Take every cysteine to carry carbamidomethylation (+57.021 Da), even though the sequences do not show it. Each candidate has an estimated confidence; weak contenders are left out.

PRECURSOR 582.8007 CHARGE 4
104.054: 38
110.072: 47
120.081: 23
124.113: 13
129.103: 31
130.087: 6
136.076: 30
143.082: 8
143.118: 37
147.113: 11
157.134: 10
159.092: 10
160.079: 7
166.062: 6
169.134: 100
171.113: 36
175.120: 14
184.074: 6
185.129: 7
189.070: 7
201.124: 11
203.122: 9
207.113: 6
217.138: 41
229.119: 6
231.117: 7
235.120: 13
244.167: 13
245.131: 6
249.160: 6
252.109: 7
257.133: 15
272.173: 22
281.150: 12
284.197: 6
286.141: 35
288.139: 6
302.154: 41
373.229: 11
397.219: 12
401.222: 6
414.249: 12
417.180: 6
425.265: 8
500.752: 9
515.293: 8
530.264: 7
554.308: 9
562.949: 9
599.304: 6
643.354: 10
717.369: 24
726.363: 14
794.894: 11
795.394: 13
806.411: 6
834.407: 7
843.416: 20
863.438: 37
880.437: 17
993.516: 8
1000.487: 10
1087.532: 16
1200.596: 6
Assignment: LMGLDLPHGGHLSHGYQTPQR[Methyl]
Conf.: 40%
Neutral mass: 2327.174 Da
Annotation:
104.054: 38 = imm M
110.072: 47 = imm H
120.081: 23 = unassigned
124.113: 13 = unassigned
129.103: 31 = unassigned
130.087: 6 = unassigned
136.076: 30 = imm Y
143.082: 8 = unassigned
143.118: 37 = int. GL-CO
147.113: 11 = unassigned
157.134: 10 = unassigned
159.092: 10 = unassigned
160.079: 7 = unassigned
166.062: 6 = unassigned
169.134: 100 = unassigned
171.113: 36 = int. GL
175.120: 14 = unassigned
184.074: 6 = unassigned
185.129: 7 = unassigned
189.070: 7 = int. MG
201.124: 11 = int. LS
203.122: 9 = unassigned
207.113: 6 = unassigned
217.138: 41 = a2
229.119: 6 = int. LD
231.117: 7 = unassigned
235.120: 13 = int. PH
244.167: 13 = unassigned
245.131: 6 = b2
249.160: 6 = unassigned
252.109: 7 = int. HGG
257.133: 15 = unassigned
272.173: 22 = unassigned
281.150: 12 = unassigned
284.197: 6 = unassigned
286.141: 35 = int. GLD
288.139: 6 = unassigned
302.154: 41 = b3
373.229: 11 = unassigned
397.219: 12 = unassigned
401.222: 6 = unassigned
414.249: 12 = y3
417.180: 6 = int. MGLD
425.265: 8 = unassigned
500.752: 9 = y8++
515.293: 8 = y4
530.264: 7 = b5
554.308: 9 = unassigned
562.949: 9 = unassigned
599.304: 6 = int. PHGGHL
643.354: 10 = b6
717.369: 24 = unassigned
726.363: 14 = y13++
794.894: 11 = y14++
795.394: 13 = y14++ M+1
806.411: 6 = y6
834.407: 7 = b16-H2O++
843.416: 20 = b16++
863.438: 37 = y7
880.437: 17 = unassigned
993.516: 8 = unassigned
1000.487: 10 = y8
1087.532: 16 = y9
1200.596: 6 = y10

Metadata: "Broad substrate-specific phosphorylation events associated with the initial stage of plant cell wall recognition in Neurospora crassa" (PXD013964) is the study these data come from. Source species: Neurospora crassa. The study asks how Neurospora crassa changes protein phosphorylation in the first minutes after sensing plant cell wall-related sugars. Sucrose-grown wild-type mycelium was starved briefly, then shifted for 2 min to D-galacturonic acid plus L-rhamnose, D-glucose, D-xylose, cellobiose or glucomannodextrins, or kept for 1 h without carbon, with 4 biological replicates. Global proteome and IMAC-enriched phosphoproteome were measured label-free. Sample conditions: strain: FGSC 2489; genotype: wild type; medium: Vogel's salts, pre-grown on 2% sucrose; treatment: cellobiose; dose: 0.5%; time: 2 minute. Digestion: trypsin. Data were collected on Q Exactive.